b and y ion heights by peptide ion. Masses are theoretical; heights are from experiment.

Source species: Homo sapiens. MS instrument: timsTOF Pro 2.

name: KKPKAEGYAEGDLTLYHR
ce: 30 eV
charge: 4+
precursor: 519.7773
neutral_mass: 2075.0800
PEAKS
312.178  5576 (y2)
451.758  4807 (b8^2)
459.246  4905 (y7^2)
475.241  10000 (y3)
487.277  2404 (b9^2)
551.798  4231 (b10^2)
588.325  5386 (y4)
637.822  2693 (b12^2)
689.373  6538 (y5)
802.457  4326 (y6)
974.500  3557 (y17^2)
974.505  1058 (y8)

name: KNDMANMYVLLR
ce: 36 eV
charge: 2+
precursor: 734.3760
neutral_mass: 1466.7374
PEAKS
358.172  5957 (b3)
401.287  2340 (y3)
489.213  8296 (b4)
560.250  6172 (b5)
794.459  6172 (y6)
979.539  4255 (y8)
1110.580  5107 (y9)
1225.607  9575 (y10)
1339.650  10000 (y11)

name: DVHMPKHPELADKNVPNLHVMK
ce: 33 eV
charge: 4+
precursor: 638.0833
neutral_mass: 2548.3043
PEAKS
278.153  5879 (y2)
352.162  10000 (b3)
419.734  3684 (y7^2)
423.208  2544 (b7^2)
483.202  877 (b4)
514.281  2192 (y4)
536.256  4036 (b9^2)
627.365  4299 (y5)
628.316  3772 (b11^2)
685.830  2280 (b12^2)
741.408  3420 (y6)
749.877  6143 (b13^2)
838.460  7456 (y7)
856.433  4211 (b15^2)
904.959  6055 (b16^2)
1051.572  1842 (y9)
1099.582  1754 (y19^2)

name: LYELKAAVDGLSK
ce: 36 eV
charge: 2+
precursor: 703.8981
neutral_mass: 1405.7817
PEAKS
234.145  1305 (y2)
277.155  9458 (b2)
347.229  10000 (y3)
404.250  4673 (y4)
406.197  1087 (b3)
519.277  1087 (y5)
519.281  5762 (b4)
647.376  6738 (b5)
689.383  3369 (y7)
760.420  4673 (y8)
888.515  6846 (y9)
888.519  2935 (b8)
1001.599  2827 (y10)
1130.642  3479 (y11)
1293.705  1087 (y12)